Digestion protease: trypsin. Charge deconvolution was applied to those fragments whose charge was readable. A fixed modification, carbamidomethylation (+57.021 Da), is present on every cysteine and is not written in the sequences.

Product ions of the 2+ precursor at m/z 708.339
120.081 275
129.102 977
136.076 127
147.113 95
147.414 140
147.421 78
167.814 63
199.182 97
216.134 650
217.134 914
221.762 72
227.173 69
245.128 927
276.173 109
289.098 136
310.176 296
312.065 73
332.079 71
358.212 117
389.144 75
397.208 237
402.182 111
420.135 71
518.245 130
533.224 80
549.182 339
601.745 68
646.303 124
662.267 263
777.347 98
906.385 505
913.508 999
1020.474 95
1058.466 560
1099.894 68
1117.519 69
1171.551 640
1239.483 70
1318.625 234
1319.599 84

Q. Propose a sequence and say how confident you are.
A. {"PFICQMEISKY": "99%"}

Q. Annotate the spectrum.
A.
immonium F: 120.081
immonium Y: 136.076
int. SK: 216.134
a2: 217.134
b2: 245.128
int. CQ: 289.098
y2: 310.176
b3: 358.212
y3: 397.208
int. ICQ: 402.182
int. CQM: 420.135
b4: 518.245
int. ICQM: 533.224
int. CQME: 549.182
b5: 646.303
b6: 777.347
b7: 906.385
y8: 1058.466
y9: 1171.551
y10: 1318.625

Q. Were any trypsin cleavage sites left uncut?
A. It contains 1, located after K10.

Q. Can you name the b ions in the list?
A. b2, b3, b4, b5, b6 and b7.

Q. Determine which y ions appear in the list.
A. y2, y3, y8, y9 and y10.

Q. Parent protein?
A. Uncharacterized protein LOC113496072 (LOC113496072, A0A7E5VRQ4, Trichoplusia ni), residues 296 to 306.